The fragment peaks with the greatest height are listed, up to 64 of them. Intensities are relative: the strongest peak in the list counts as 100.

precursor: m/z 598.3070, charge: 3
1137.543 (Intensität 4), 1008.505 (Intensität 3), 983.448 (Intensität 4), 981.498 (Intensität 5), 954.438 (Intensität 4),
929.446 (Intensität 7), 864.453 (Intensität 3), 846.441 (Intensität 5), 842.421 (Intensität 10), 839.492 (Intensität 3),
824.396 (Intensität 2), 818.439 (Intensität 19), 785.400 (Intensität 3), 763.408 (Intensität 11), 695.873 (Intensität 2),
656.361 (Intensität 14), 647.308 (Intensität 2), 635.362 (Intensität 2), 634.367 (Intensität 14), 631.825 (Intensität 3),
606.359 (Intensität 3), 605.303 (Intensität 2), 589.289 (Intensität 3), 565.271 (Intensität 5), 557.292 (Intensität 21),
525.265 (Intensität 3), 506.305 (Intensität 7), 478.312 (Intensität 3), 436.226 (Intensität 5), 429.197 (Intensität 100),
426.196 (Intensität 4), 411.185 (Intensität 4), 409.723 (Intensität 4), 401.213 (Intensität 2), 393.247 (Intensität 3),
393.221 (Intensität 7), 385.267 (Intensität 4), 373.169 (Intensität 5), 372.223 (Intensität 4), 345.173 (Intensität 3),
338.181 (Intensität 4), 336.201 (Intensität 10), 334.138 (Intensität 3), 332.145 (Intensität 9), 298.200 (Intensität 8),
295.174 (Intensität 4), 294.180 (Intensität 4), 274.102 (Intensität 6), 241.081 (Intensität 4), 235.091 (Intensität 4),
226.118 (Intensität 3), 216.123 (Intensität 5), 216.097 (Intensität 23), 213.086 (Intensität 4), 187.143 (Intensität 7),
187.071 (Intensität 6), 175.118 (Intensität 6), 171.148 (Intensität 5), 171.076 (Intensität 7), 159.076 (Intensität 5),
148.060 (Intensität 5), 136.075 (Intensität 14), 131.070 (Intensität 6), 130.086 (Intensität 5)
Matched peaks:
148.060  y1
159.076  GE-CO internal
171.148  a2
187.071  GE internal
235.091  y2
274.102  SGE internal
332.145  y3
336.201  b3
373.169  SGEV internal
393.221  b4
411.185  y4-H2O
429.197  y4
436.226  HGLQ internal
478.312  a5
506.305  b5
557.292  y5
634.367  b6
656.361  y6
763.408  b7
785.400  y7
842.421  y8
846.441  b8-H2O
864.453  b8
929.446  y9
1008.505  b10
1137.543  b11
Plausible peptides: {"VVHGLQETSGEVKPPSE": "99%"}
Theoretical neutral mass: 1791.9003 Da; Explained intensity: 59%; Bonds covered: 14 of 16; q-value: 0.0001; Protein: UPF0461 protein C5orf24 homolog (Q80X32); Residues: 172-188; Neutral mass: 1791.899 Da

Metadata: Sample: Mus musculus. Experimental condition: strain: AML12; material: hepatocyte cell line cells; genotype: doxycycline-inducible Uhrf2-BioID; treatment: doxycycline + MG-132; dose: doxycycline 10 ug/ml, MG-132 5 uM; medium: DMEM, 10% FBS, 1% penicillin/streptomycin, 50 uM biotin; extract: streptavidin pull-down of biotinylated proteins. The proteins underwent trypsin digestion. Mass spectrometer: Q Exactive HF.